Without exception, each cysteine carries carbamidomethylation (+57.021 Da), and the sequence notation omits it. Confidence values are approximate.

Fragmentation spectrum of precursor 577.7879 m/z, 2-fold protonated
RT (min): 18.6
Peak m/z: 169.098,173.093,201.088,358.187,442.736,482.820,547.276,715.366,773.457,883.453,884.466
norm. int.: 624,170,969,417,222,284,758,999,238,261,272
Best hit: AEAPAPAPSESK (0.85)
Modified residues: none
Elemental formula: C49H79N13O19
Calculated mass: 1153.5615 Da
Precursor mass error: -0.2 ppm
Explained intensity: 81%
Bonds covered: 4 of 11
Observed mass: 1153.561 Da
Residues whose order the peaks leave open: A1-E2, P4-A5, P6-A7, P8-K12
Assignments: {"internal AP": 169.098, "a2": 173.093, "b2": 201.088, "y7++": 358.187, "y5": 547.276, "y7": 715.366, "y9": 883.453}

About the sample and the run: Biological source: Pseudomonas aeruginosa PAO1. The sample: material: cells; medium: M9 minimal medium; time: 16 h (mid-log phase). The peptides come from proteins digested with trypsin. Run on Q Exactive.